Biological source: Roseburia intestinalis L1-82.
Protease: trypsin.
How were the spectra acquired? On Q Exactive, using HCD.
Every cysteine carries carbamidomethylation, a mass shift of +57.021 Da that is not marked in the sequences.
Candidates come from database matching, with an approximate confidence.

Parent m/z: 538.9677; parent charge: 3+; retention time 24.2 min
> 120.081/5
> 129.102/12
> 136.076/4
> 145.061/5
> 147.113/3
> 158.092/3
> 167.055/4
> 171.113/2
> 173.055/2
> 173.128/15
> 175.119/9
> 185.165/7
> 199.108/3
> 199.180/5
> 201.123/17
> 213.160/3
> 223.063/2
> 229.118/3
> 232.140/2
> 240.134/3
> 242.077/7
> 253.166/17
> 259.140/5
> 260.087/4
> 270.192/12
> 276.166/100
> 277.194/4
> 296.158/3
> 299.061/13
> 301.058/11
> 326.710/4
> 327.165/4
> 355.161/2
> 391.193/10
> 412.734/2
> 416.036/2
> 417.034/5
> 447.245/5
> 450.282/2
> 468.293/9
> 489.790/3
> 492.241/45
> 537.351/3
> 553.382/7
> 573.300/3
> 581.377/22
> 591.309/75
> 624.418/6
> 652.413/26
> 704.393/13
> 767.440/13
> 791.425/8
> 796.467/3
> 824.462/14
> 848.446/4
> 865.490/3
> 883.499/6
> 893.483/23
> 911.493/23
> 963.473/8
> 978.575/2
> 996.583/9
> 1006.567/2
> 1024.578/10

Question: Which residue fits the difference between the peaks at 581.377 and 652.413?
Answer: For a gap of 71.036, the match is alanine (A), with residue mass 71.037.

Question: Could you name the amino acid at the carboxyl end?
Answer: That is arginine (R).

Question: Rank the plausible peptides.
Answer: IRPTLAN(deam)GSIVTDTR - 0.99

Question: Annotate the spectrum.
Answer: 276.166 y2; 591.309 y5; 492.241 y4; 652.413 b6; 893.483 b9-H2O; 911.493 b9; 581.377 b5; 253.166 b2-NH3; 201.123 int(SI); 173.128 int(SI-CO); 824.462 b8; 704.393 y6; 767.440 b7; 270.192 b2; 391.193 y3; 1024.578 b10; 175.119 y1; 468.293 b4; 996.583 a10; 791.425 y7; 963.473 y9; 553.382 a5; 242.077 int(N(deam)GS-H2O); 185.165 int(IV-CO); 624.418 a6; 883.499 a9; 259.140 y2-NH3; 145.061 int(GS); 447.245 b9-H2O^2; 260.087 int(N(deam)GS); 848.446 y8; 326.710 b6^2; 199.108 int(PT); 158.092 y1-NH3; 796.467 a8; 296.158 y5^2; 573.300 y5-H2O; 213.160 int(IV); 171.113 int(PT-CO); 412.734 b8^2; 173.055 int(N(deam)G); 450.282 b4-H2O; 1006.567 b10-H2O

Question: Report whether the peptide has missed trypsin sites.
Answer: No site was missed.